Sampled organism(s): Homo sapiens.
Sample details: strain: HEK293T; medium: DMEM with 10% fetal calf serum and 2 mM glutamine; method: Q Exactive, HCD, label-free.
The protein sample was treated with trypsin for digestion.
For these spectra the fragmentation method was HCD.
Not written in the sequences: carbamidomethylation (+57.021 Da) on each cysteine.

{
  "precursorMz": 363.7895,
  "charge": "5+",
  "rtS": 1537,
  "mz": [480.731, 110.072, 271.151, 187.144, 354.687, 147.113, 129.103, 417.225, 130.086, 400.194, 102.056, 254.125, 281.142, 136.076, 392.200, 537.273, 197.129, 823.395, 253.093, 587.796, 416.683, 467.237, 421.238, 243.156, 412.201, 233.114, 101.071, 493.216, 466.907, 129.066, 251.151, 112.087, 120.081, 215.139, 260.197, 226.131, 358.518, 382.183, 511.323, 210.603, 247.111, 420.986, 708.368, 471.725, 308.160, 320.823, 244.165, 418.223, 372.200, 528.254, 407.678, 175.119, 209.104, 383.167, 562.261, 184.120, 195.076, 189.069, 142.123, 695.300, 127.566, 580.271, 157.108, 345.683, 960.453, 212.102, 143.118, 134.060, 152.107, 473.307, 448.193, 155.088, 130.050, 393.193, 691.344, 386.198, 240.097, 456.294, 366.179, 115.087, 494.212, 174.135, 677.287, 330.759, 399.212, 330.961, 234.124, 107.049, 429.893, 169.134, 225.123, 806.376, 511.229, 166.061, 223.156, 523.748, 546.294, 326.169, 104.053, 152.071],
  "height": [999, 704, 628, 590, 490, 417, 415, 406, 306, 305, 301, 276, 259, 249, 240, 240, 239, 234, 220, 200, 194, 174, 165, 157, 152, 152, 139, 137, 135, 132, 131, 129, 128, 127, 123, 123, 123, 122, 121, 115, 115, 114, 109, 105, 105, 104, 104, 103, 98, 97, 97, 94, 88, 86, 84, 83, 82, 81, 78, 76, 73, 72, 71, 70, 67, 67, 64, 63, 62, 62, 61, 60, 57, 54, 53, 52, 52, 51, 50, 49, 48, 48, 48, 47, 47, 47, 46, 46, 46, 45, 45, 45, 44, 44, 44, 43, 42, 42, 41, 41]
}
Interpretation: RNEQLTLHDERFEK
Chance of being right: 0.99
Also possible: n/a
Formula: C77H123N25O26; Theoretical neutral mass: 1813.9071 Da; Precursor error: +2.2 ppm; Explained intensity: 63%; Bond coverage: 9 of 13; Protein's organism: Homo sapiens; Measured neutral mass: 1813.911 Da
Peaks accounted for: 101.07 = Q immonium, 102.06 = E immonium, 110.07 = H immonium, 112.09 = R-NH3 immonium, 120.08 = F immonium, 127.57 = b2-NH3^2+, 129.10 = y1-H2O, 130.09 = y1-NH3, 147.11 = y1, 187.14 = int. LT-CO, 197.13 = int. LT-H2O, 215.14 = int. LT, 223.16 = int. LH-CO, 243.16 = a2, 251.15 = int. LH, 253.09 = int. HD, 254.13 = b2-NH3, 271.15 = b2, 320.82 = y7^3+, 345.68 = y5-H2O^2+, 354.69 = y5^2+, 358.52 = y8^3+, 366.18 = int. LHD, 372.20 = a3, 382.18 = b3-H2O, 383.17 = b3-NH3, 392.20 = y9^3+, 400.19 = b3, 412.20 = y6^2+, 429.89 = y10^3+, 471.73 = y7-H2O^2+, 480.73 = y7^2+, 511.23 = b4-NH3, 528.25 = b4, 537.27 = y8^2+, 562.26 = int. ERFE, 587.80 = y9^2+, 691.34 = y5-NH3, 708.37 = y5, 806.38 = y6-NH3, 823.40 = y6, 960.45 = y7